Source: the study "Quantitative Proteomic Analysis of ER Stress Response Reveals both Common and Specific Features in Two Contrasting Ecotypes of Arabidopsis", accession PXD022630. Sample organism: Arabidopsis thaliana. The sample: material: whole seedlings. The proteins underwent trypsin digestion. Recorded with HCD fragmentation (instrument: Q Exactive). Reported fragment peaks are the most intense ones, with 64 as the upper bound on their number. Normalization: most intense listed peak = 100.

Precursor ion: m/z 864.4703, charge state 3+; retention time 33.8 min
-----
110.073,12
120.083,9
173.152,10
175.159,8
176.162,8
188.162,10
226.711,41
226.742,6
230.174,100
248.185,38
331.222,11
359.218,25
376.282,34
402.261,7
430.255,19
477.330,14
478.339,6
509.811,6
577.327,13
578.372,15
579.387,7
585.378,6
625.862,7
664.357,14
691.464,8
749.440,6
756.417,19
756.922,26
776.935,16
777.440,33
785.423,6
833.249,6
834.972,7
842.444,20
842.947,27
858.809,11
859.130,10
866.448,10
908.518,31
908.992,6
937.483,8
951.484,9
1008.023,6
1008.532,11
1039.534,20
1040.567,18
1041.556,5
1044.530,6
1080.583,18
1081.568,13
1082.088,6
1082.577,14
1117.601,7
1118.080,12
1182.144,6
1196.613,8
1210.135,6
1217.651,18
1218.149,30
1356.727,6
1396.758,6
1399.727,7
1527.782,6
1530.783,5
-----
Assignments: 376.28 y1 +K[+229.1629] | 477.33 y2 +T | 578.37 y3 +T | 691.46 y4 +I | 908.52 y6 +GC[+57.0215] | 1080.58 y8 +GD | 776.94 y10 2+ +K[+229.1629]D | 1008.02 y14 2+ | 1081.57 y15 2+ +F | 359.22 b1 +[+229.1629]-E | 430.26 b2 +A | 577.33 b3 +F | 664.36 b4 +S | 777.44 b5 +L | 1039.53 b7 +FD | 756.42 b9 2+ +K[+229.1629]D | 842.44 b11 2+ +GD | 331.22 a1 | 402.26 a2 | 749.44 a5 | 858.81 parent-NH3 3+ | 120.08 imm(F) | 230.17 cleaved tag | 478.34 y2 M+1 | 756.92 b9 2+ M+1 | 842.95 b11 2+ M+1 | 859.13 parent-NH3 3+ M+1 | 1008.53 y14 2+ M+1 | 1082.09 y15 2+ M+1 | 1082.58 y15 2+ M+2
Best match: [+229.1629]-EAFSLFDK[+229.1629]DGDGC[+57.0215]ITTK[+229.1629] - 99%
Mods: a TMT 6/10/11-plex tag on the N-terminus, a TMT 6/10/11-plex tag on K8, carbamidomethylation on C13 and a TMT 6/10/11-plex tag on K17
Elemental formula: C106[13C]12H186N23[15N]3O36S
Error: +12.9 ppm
Matched intensity: 61%
Bonds covered: 12 of 16
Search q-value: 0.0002
Observed mass: 2590.389 Da
Order not shown by the fragments: F6-D7, K8-D9, G10-D11, G12-C13